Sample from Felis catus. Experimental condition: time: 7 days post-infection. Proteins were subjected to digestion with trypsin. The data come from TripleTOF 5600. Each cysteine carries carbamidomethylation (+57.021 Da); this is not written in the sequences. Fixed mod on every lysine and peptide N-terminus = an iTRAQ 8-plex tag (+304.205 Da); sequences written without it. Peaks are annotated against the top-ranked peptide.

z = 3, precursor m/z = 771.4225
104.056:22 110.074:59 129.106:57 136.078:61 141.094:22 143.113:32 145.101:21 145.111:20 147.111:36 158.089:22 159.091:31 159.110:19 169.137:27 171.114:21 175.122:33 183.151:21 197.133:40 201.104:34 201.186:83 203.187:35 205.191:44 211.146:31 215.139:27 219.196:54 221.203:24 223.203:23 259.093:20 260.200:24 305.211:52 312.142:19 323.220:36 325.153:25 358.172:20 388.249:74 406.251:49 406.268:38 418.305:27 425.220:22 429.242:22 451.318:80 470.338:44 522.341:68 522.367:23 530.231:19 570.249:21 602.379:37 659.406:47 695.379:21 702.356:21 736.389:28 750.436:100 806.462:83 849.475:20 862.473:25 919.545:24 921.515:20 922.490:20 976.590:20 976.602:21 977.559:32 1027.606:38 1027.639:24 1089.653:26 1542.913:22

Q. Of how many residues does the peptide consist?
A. 17 residues in total.

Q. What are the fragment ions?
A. whole tag (305.211), b1 (406.268), y1 (451.318), b3 (602.379), b4 (659.406), y4 (750.436), b5 (806.462), b6 (919.545), y6 (921.515), b7 (976.590), b8 (1089.653)

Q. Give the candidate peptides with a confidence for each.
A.
1) TPVGFIGLGNMGNPMAK - 0.99

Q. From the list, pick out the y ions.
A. y1, y4 and y6.

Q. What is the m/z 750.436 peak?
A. Assignment for m/z 750.436: y4, i.e. the last 4 residues (PMAK), charge 1+.